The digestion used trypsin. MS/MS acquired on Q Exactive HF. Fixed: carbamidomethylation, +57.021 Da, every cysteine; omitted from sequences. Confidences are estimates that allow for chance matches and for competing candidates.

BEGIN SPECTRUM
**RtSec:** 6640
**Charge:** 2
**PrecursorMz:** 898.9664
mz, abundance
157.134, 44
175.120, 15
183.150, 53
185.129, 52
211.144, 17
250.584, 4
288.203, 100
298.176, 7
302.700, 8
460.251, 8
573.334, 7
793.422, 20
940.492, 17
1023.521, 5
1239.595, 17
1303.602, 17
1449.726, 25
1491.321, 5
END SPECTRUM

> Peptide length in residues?
Number of residues: 16.

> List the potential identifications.
ALVPLSEM[Oxidation]FGYIGDLR
Confidence: 99%

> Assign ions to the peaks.
- 157.134: a2
- 175.120: y1
- 183.150: int(PL-CO)
- 185.129: b2
- 211.144: int(PL)
- 288.203: y2
- 298.176: int(PLS)
- 460.251: y4
- 573.334: y5
- 793.422: y7
- 940.492: y8
- 1023.521: y9-CH4SO
- 1239.595: y11-CH4SO
- 1303.602: y11

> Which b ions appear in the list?
b2.

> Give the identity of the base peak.
That peak, m/z 288.203, is y2: the last 2 residues (LR), charge 1+.

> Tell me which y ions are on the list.
y1, y2, y4, y5, y7, y8 and y11.